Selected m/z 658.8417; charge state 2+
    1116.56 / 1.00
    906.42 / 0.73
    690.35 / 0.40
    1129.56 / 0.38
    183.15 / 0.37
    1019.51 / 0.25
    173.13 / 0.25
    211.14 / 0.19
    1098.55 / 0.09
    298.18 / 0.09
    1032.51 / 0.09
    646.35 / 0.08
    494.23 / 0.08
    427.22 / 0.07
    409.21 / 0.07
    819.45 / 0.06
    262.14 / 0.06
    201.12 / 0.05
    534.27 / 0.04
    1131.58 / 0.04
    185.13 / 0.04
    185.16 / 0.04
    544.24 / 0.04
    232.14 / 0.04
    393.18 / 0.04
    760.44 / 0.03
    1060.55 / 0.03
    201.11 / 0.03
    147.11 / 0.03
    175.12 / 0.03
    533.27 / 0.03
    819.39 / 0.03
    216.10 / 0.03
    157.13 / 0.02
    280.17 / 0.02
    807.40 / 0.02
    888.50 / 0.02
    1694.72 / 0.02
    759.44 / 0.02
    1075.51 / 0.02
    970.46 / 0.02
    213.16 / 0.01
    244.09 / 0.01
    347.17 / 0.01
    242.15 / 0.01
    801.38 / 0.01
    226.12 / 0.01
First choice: SIPLSEPVTMDK - 99%
PTMs: none; Elemental formula: C57H97N13O20S; Calculated mass: 1315.6694 Da; Mass error: -0.4 ppm; Share of listed intensity explained: 75%; Bond coverage: 9 of 11; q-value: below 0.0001; Taxon: Mus musculus; Neutral mass: 1315.669 Da; Order not shown by the fragments: S1-I2, P7-V8
Ion assignments: y1 147.11, a2 173.13, int(IP-CO) 183.15, b2 201.12, int(IP) 211.14, y2 262.14, b3-H2O 280.17, b3 298.18, y3 393.18, int(PLSE) 427.22, y4 494.23, int(PVTMD) 544.24, y6 690.35, y7-H2O 801.38, y7 819.39, y8 906.42, y9 1019.51, y10-H2O 1098.55, y10 1116.56

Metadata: Species of origin: Mus musculus. Desthiobiotinylated in vitro transcribed RNA probes on streptavidin beads incubated with differentiated CAD or N2a cell lysate; eluates TCA-precipitated, microwave-assisted trypsin digestion; nanoAcquity UPLC with Q Exactive, HCD; MaxQuant label-free. The sample: material: RNA pull-down eluate from differentiated neuronal cell lysate; extract: desthiobiotinylated RNA affinity purification. The peptides come from proteins digested with trypsin. Analysis was carried out on Q Exactive HF. Processing: isotope clusters collapsed and converted to charge 1; other peaks left as measured.